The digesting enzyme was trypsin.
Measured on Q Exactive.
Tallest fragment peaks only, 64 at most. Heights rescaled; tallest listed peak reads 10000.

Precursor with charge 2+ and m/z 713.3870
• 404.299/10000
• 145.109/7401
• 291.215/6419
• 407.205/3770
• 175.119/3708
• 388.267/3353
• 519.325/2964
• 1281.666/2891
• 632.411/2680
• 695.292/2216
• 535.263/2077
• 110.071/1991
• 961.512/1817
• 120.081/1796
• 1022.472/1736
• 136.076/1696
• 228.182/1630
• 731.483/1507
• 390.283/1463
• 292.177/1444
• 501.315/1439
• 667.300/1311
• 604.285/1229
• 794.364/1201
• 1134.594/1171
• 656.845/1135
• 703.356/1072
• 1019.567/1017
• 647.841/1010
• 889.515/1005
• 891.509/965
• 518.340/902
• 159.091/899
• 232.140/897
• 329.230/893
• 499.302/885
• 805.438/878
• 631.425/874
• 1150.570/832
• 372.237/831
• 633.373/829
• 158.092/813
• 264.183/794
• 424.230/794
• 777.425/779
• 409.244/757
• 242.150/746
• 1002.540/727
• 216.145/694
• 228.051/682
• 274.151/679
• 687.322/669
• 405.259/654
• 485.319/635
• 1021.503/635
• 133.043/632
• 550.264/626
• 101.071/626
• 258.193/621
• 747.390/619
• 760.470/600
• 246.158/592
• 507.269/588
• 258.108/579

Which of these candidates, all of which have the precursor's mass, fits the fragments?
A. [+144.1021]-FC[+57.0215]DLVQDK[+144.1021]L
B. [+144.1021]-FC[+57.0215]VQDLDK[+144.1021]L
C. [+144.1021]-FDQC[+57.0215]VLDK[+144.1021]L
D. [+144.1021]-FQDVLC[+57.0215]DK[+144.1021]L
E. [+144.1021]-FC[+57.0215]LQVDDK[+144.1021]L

C, namely [+144.1021]-FDQC[+57.0215]VLDK[+144.1021]L. In terms of matched b and y ions, the counts are 6 for A, 8 for B, 14 for C, 8 for D and 6 for E.

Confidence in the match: 99%
Annotation: 101.071 Imm-Q, 120.081 Imm-F, 133.043 Imm-C(cam), 145.109 cleaved tag, 264.183 a1, 292.177 b1, 404.299 y2, 407.205 b2, 501.315 y3-H2O, 507.269 a3, 519.325 y3, 535.263 b3, 632.411 y4, 647.841 b8 2+, 667.300 a4, 695.292 b4, 731.483 y5, 794.364 b5, 891.509 y6, 1002.540 y7-NH3, 1019.567 y7, 1022.472 b7, 1134.594 y8